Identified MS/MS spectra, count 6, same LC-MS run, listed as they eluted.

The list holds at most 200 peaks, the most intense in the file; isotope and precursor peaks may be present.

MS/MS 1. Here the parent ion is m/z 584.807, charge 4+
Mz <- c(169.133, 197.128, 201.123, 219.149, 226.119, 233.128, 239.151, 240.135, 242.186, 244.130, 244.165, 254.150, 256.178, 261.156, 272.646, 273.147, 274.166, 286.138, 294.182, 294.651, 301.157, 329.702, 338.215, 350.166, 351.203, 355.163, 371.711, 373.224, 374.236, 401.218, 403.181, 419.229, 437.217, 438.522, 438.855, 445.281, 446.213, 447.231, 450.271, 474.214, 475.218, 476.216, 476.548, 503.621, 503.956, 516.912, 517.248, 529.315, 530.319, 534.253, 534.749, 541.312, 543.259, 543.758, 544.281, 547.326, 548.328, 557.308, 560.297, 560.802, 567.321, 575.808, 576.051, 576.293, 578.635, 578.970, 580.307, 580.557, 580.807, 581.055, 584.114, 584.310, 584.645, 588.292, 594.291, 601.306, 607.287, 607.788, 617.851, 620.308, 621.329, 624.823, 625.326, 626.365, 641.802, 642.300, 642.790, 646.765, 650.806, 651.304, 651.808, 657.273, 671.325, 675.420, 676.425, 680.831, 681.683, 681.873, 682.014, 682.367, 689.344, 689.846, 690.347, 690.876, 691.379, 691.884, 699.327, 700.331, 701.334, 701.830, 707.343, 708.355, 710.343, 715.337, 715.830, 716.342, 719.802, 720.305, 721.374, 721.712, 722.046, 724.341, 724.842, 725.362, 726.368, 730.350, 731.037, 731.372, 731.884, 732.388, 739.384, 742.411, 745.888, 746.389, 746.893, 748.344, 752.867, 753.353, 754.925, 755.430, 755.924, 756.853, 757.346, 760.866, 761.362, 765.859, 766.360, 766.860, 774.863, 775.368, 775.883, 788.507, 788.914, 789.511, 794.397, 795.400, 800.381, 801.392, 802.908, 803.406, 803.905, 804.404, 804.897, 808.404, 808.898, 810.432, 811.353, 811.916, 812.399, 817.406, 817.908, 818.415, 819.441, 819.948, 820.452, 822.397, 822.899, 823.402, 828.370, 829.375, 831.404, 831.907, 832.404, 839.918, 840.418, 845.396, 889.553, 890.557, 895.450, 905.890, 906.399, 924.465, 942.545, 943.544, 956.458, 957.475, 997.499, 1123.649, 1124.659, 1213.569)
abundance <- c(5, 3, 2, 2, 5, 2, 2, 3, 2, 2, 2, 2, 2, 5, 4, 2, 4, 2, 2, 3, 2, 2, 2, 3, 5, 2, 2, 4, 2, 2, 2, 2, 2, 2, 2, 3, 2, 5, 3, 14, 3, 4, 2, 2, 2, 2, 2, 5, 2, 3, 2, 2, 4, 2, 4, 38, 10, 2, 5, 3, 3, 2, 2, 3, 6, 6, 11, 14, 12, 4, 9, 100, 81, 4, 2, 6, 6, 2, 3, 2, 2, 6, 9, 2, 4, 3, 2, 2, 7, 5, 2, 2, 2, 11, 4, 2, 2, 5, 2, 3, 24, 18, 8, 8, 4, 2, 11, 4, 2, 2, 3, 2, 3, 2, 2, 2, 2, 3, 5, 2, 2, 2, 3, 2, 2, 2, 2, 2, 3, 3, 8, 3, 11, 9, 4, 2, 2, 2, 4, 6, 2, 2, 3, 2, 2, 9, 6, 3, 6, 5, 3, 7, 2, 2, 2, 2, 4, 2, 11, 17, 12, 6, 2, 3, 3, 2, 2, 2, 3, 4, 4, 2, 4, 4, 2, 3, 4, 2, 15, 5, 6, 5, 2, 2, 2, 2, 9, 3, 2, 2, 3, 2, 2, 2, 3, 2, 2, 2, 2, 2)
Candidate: VRGC[+58.0055]PQEKEQSFTIKPVGFK
Posterior probability: 90%
Organism: Mus musculus
Interpreted peaks:
294.182: y2
351.203: y3
450.271: y4
547.326: y5
274.166: y5(2+)
675.420: y6
338.215: y6(2+)
788.507: y7
889.553: y8
445.281: y8(2+)
1123.649: y10
626.365: y11(2+)
690.876: y12(2+)
754.925: y13(2+)
503.621: y13(3+)
819.441: y14(2+)
256.178: b2
474.214: b4
286.138: b5(2+)
699.327: b6
350.166: b6(2+)
828.370: b7
956.458: b8
543.259: b9(2+)
1213.569: b10
607.287: b10(2+)
650.806: b11(2+)
724.341: b12(2+)
774.863: b13(2+)
516.912: b13(3+)
831.404: b14(2+)
895.450: b15(2+)
681.683: b18(3+)
329.702: y6-NH3(2+)
617.851: y11-NH3(2+)
681.873: y12-H2O(2+)
239.151: b2-NH3
534.253: b9-H2O(2+)
641.802: b11-H2O(2+)
715.337: b12-H2O(2+)
765.859: b13-H2O(2+)
822.397: b14-H2O(2+)
822.899: b14-NH3(2+)
446.213: a4
671.325: a6
800.381: a7
580.307: parent-H2O(4+)
580.557: parent-NH3(4+)
169.133: internal PV-CO
197.128: internal PV
226.119: internal PQ
242.186: internal IK
254.150: internal PVG
355.163: internal PQE
401.218: internal PVGF
475.218: b4+i
503.956: y13(3+)+i
517.248: b13(3+)+i
534.749: b9-H2O(2+)+i
543.758: b9(2+)+i
548.328: y5+i
580.807: parent-NH3(4+)+i
581.055: parent-NH3(4+)+2i
607.788: b10(2+)+i
642.300: b11-H2O(2+)+i
651.304: b11(2+)+i
651.808: b11(2+)+2i
676.425: y6+i
682.014: b18(3+)+i
682.367: y12-H2O(2+)+i
691.379: y12(2+)+i
691.884: y12(2+)+2i
700.331: b6+i
701.334: b6+2i
715.830: b12-H2O(2+)+i
716.342: b12-H2O(2+)+2i
724.842: b12(2+)+i
755.430: y13(2+)+i
755.924: y13(2+)+2i
766.360: b13-H2O(2+)+i
766.860: b13-H2O(2+)+2i
775.368: b13(2+)+i
775.883: b13(2+)+2i
789.511: y7+i
801.392: a7+i
819.948: y14(2+)+i
820.452: y14(2+)+2i
823.402: b14-NH3(2+)+i
829.375: b7+i
831.907: b14(2+)+i
832.404: b14(2+)+2i
890.557: y8+i
957.475: b8+i
1124.659: y10+i

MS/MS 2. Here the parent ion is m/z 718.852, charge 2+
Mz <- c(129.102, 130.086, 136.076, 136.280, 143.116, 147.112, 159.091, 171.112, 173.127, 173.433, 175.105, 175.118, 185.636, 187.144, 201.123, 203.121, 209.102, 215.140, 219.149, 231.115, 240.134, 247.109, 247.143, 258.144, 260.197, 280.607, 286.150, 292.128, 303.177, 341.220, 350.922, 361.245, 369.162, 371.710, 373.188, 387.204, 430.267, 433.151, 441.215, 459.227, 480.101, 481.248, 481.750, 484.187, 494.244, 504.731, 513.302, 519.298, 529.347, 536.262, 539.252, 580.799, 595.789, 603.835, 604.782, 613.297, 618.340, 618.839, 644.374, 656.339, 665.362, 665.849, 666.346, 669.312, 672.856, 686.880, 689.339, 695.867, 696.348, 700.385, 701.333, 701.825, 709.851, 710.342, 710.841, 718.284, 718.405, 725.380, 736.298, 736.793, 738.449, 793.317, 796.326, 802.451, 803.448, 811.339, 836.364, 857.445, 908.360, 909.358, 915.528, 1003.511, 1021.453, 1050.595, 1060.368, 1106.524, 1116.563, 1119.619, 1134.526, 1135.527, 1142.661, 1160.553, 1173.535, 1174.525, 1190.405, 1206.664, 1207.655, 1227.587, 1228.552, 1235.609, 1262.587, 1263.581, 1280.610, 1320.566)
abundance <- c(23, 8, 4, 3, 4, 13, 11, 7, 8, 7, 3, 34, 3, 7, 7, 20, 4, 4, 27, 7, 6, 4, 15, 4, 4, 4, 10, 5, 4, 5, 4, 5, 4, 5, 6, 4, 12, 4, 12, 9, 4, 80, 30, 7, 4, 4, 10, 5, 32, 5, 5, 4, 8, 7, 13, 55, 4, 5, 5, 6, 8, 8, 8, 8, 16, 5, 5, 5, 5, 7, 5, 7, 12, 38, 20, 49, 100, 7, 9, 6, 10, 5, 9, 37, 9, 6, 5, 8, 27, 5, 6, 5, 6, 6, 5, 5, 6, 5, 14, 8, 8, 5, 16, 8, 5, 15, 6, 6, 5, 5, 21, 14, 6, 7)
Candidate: VFNDC[+58.0055]RDIIQR
Posterior probability: 90%
Interpreted peaks:
175.118: y1
303.177: y2
529.347: y4
644.374: y5
481.248: y7(2+)
595.789: y9(2+)
669.312: y10(2+)
247.143: b2
793.317: b6
908.360: b7
1021.453: b8
1134.526: b9
1262.587: b10
286.150: y2-NH3
1173.535: y9-NH3
219.149: a2
1106.524: a9
709.851: parent-H2O(2+)
710.342: parent-NH3(2+)
433.151: internal DC[+58.0055]R
481.750: y7(2+)+i
710.841: parent-NH3(2+)+i
909.358: b7+i
1135.527: b9+i
1174.525: y9-NH3+i
1263.581: b10+i

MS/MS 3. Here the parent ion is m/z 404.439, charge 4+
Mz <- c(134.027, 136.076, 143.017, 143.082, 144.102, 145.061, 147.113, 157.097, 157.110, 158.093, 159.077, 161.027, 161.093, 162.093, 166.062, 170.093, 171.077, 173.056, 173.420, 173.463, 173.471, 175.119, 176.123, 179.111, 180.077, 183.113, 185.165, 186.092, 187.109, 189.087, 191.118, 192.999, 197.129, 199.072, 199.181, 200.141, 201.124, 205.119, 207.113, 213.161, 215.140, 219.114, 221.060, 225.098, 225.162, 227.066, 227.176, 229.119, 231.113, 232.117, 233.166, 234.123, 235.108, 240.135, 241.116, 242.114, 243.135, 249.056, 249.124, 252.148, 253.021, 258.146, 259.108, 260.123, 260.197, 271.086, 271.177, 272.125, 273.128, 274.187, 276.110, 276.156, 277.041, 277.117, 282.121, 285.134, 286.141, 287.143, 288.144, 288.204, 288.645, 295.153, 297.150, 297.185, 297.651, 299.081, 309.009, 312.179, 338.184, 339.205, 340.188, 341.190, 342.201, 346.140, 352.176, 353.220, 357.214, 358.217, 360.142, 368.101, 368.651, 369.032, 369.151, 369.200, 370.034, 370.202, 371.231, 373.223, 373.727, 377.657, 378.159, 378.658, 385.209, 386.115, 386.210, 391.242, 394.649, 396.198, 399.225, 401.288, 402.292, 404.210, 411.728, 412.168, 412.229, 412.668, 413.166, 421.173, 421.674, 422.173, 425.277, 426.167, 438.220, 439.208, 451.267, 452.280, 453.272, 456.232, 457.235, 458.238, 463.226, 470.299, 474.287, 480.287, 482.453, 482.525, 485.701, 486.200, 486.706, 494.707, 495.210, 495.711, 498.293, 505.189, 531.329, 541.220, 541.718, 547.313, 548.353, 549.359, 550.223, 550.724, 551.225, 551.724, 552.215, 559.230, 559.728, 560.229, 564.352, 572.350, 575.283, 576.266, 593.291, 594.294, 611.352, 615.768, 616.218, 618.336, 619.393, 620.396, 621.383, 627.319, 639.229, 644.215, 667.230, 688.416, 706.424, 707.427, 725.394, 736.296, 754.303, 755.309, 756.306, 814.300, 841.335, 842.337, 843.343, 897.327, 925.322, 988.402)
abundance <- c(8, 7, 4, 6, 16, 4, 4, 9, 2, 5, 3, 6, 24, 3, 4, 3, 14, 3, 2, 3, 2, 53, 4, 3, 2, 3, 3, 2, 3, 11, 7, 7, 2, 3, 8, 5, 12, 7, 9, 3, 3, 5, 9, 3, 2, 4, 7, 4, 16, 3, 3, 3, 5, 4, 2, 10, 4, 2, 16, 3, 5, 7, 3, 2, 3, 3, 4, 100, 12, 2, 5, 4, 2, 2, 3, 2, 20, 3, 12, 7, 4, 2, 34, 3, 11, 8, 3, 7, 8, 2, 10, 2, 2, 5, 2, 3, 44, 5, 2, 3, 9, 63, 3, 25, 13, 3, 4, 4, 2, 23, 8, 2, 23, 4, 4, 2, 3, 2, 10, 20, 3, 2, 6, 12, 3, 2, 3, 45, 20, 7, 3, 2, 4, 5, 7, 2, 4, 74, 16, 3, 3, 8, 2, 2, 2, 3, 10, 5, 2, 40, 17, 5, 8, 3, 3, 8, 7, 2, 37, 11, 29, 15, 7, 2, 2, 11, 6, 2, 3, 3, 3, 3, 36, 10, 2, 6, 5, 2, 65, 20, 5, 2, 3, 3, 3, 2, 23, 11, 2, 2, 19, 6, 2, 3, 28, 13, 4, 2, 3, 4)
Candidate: VGDLLEFSC[+58.0055]HSGHR
Posterior probability: 90%
Organism: Mus musculus
Interpreted peaks:
175.119: y1
312.179: y2
369.200: y3
456.232: y4
593.291: y5
297.150: y5(2+)
754.303: y6
377.657: y6(2+)
841.335: y7
421.173: y7(2+)
988.402: y8
494.707: y8(2+)
559.230: y9(2+)
615.768: y10(2+)
157.097: b2
272.125: b3
385.209: b4
498.293: b5
157.110: y1-H2O
158.093: y1-NH3
295.153: y2-NH3
352.176: y3-NH3
438.220: y4-H2O
439.208: y4-NH3
575.283: y5-H2O
576.266: y5-NH3
288.144: y5-H2O(2+)
736.296: y6-H2O
368.651: y6-H2O(2+)
412.168: y7-H2O(2+)
485.701: y8-H2O(2+)
550.223: y9-H2O(2+)
480.287: b5-H2O
357.214: a4
470.299: a5
145.061: internal SG
173.056: internal GD
199.181: internal LL-CO
201.124: internal DL-CO
207.113: internal FS-CO
215.140: internal LE-CO
221.060: internal SC[+58.0055]-CO
225.098: internal HS
227.176: internal LL
229.119: internal DL
235.108: internal FS
243.135: internal LE
249.056: internal SC[+58.0055]
249.124: internal EF-CO
259.108: internal EF-H2O
271.086: internal C[+58.0055]H-CO
277.117: internal EF
282.121: internal HSG
286.141: internal GDL
299.081: internal C[+58.0055]H
342.201: internal DLL
368.101: internal SC[+58.0055]H-H2O
386.115: internal SC[+58.0055]H
399.225: internal GDLL
176.123: y1+i
273.128: b3+i
287.143: internal GDL+i
288.645: y5-H2O(2+)+i
297.651: y5(2+)+i
358.217: a4+i
369.151: y6-H2O(2+)+i
370.202: y3+i
378.159: y6(2+)+i
378.658: y6(2+)+2i
386.210: b4+i
412.668: y7-H2O(2+)+i
421.674: y7(2+)+i
422.173: y7(2+)+2i
457.235: y4+i
458.238: y4+2i
486.200: y8-H2O(2+)+i
486.706: y8-H2O(2+)+2i
495.210: y8(2+)+i
495.711: y8(2+)+2i
550.724: y9-H2O(2+)+i
551.225: y9-H2O(2+)+2i
551.724: y9-H2O(2+)+3i
559.728: y9(2+)+i
560.229: y9(2+)+2i
594.294: y5+i
755.309: y6+i
756.306: y6+2i
842.337: y7+i
843.343: y7+2i

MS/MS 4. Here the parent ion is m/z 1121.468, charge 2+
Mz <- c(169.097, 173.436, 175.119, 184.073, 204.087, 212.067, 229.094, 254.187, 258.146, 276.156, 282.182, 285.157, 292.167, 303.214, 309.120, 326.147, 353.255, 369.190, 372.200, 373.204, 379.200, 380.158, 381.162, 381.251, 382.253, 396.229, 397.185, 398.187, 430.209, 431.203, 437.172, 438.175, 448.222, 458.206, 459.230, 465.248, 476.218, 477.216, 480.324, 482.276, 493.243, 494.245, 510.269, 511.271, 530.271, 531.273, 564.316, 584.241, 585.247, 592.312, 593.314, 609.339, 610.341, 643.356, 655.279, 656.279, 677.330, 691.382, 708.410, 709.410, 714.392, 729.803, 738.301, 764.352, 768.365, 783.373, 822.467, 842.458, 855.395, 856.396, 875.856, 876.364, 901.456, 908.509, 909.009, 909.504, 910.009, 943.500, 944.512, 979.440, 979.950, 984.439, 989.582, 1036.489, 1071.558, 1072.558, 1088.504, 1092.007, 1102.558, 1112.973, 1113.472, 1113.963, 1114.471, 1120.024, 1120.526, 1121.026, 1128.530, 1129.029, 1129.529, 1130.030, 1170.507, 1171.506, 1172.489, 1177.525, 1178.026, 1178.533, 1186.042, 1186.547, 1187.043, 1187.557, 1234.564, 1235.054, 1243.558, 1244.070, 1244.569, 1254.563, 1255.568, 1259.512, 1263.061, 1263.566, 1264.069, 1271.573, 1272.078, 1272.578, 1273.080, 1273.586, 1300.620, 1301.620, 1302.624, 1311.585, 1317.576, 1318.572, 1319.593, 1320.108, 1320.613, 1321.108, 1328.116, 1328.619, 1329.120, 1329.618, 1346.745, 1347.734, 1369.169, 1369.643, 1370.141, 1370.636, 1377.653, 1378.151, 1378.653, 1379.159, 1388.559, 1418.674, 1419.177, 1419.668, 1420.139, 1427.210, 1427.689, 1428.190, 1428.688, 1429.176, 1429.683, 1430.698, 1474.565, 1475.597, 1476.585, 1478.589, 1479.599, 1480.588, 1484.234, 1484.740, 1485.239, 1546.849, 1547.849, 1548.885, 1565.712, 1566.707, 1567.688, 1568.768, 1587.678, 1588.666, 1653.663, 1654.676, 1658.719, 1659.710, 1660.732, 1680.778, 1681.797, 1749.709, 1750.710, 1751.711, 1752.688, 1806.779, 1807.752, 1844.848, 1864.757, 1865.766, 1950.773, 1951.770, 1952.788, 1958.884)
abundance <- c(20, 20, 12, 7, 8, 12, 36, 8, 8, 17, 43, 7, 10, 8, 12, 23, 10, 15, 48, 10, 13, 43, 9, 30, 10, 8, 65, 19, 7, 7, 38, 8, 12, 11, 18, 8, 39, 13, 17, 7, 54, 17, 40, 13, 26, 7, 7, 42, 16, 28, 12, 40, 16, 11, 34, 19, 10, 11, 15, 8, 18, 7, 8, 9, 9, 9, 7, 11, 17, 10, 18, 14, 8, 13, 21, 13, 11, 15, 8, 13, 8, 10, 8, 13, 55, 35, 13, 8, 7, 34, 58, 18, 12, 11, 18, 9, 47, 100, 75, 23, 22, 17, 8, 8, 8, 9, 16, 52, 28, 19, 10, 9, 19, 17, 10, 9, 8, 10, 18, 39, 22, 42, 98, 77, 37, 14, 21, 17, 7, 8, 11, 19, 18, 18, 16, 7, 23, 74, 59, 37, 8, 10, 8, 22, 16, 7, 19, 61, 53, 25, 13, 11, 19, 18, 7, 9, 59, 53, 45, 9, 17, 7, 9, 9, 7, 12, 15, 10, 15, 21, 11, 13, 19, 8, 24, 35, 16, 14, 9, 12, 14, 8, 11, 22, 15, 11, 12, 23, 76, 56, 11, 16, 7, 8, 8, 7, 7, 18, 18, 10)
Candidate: KYSNPSSC[+58.0055]FGEESLAFC[+58.0055]EK
Posterior probability: 90%
Organism: Mus musculus
Interpreted peaks:
276.156: y2
437.172: y3
584.241: y4
655.279: y5
768.365: y6
855.395: y7
984.439: y8
1170.507: y10
1317.576: y11
1478.589: y12
1749.709: y15
1950.773: y17
292.167: b2
379.200: b3
493.243: b4
677.330: b6
1587.678: b14
1658.719: b15
258.146: y2-H2O
476.218: b4-NH3
465.248: a4
438.175: y3+i
477.216: b4-NH3+i
494.245: b4+i
585.247: y4+i
656.279: y5+i
856.396: y7+i
1171.506: y10+i
1479.599: y12+i
1480.588: y12+2i
1588.666: b14+i
1659.710: b15+i
1660.732: b15+2i

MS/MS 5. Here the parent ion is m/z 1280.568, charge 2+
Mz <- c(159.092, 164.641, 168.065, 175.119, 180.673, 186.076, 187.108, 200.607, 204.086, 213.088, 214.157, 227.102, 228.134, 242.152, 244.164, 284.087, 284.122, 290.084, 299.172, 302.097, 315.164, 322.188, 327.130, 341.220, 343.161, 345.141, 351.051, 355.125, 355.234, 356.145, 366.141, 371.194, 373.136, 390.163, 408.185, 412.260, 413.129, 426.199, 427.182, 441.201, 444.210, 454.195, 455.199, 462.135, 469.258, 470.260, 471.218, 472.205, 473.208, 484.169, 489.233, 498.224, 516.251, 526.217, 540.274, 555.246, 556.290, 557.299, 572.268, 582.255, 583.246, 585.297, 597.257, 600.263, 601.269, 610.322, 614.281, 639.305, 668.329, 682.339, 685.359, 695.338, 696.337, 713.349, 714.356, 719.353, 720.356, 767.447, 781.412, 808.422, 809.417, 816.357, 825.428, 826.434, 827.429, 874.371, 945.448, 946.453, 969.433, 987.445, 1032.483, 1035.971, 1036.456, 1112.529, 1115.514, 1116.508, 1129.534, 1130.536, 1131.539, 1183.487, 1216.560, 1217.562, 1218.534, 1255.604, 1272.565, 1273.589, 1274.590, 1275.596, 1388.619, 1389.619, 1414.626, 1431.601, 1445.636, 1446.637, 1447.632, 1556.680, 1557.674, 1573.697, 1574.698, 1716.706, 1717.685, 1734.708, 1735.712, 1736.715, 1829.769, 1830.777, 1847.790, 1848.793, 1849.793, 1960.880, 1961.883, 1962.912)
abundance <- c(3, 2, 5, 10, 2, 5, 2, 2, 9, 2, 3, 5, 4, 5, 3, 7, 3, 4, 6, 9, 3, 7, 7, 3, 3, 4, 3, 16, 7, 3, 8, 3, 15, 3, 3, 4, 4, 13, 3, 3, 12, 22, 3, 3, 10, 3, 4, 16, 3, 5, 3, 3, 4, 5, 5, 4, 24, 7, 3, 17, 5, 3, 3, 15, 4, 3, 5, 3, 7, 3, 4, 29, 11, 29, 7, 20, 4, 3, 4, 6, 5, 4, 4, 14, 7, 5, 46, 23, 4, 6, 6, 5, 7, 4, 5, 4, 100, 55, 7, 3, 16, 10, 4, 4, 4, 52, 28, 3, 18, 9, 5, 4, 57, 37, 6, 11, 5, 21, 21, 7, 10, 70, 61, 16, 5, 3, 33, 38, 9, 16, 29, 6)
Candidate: EGDAVQLLC[+58.0055]QGDGSPSPEYSFFR
Posterior probability: 90%
Organism: Mus musculus
Interpreted peaks:
175.119: y1
322.188: y2
469.258: y3
556.290: y4
719.353: y5
945.448: y7
1032.483: y8
1129.534: y9
1216.560: y10
1273.589: y11
1388.619: y12
1445.636: y13
1573.697: y14
1734.708: y15
1847.790: y16
1960.880: y17
302.097: b3
373.136: b4
472.205: b5
600.263: b6
713.349: b7
826.434: b8
987.445: b9
1115.514: b10
1431.601: b14
1556.680: y14-NH3
1716.706: y15-H2O
1717.685: y15-NH3
1829.769: y16-H2O
1035.971: y18-H2O(2+)
1036.456: y18-NH3(2+)
284.087: b3-H2O
355.125: b4-H2O
454.195: b5-H2O
582.255: b6-H2O
695.338: b7-H2O
808.422: b8-H2O
969.433: b9-H2O
345.141: a4
444.210: a5
572.268: a6
685.359: a7
214.157: internal QL-CO
227.102: internal PE
228.134: internal VQ
242.152: internal QL
290.084: internal C[+58.0055]Q
299.172: internal AVQ
341.220: internal VQL
343.161: internal GDAV
355.234: internal QLL
390.163: internal PEY
412.260: internal AVQL
462.135: internal C[+58.0055]QGD
516.251: internal QLLC[+58.0055]
455.199: b5-H2O+i
470.260: y3+i
473.208: b5+i
557.299: y4+i
601.269: b6+i
696.337: b7-H2O+i
714.356: b7+i
720.356: y5+i
809.417: b8-H2O+i
827.429: b8+i
946.453: y7+i
1116.508: b10+i
1130.536: y9+i
1131.539: y9+2i
1217.562: y10+i
1274.590: y11+i
1275.596: y11+2i
1389.619: y12+i
1446.637: y13+i
1447.632: y13+2i
1557.674: y14-NH3+i
1574.698: y14+i
1735.712: y15+i
1736.715: y15+2i
1830.777: y16-H2O+i
1848.793: y16+i
1849.793: y16+2i
1961.883: y17+i
1962.912: y17+2i

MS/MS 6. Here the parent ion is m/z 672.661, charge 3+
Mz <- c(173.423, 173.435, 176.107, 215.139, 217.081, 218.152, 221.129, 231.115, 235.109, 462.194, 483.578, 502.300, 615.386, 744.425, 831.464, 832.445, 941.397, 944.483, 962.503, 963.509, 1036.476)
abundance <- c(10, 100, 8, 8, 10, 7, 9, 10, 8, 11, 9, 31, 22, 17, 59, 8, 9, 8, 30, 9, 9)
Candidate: FTLSC[+58.0055]TETLMSELGNIAK
Posterior probability: 90%
Organism: Mus musculus
Interpreted peaks:
218.152: y2
502.300: y5
615.386: y6
744.425: y7
831.464: y8
962.503: y9
941.397: b8
944.483: y9-H2O
231.115: b2-H2O
1036.476: b9-H2O
221.129: a2
215.139: internal TL
217.081: internal SE
963.509: y9+i

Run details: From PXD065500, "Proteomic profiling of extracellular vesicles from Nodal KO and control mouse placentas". This sample is of Mus musculus origin. Experimental condition: material: placental extracellular vesicles; time: embryonic day 10.5; extract: size exclusion chromatography EVs, gel band. The protease used was trypsin. Acquired on Orbitrap Fusion.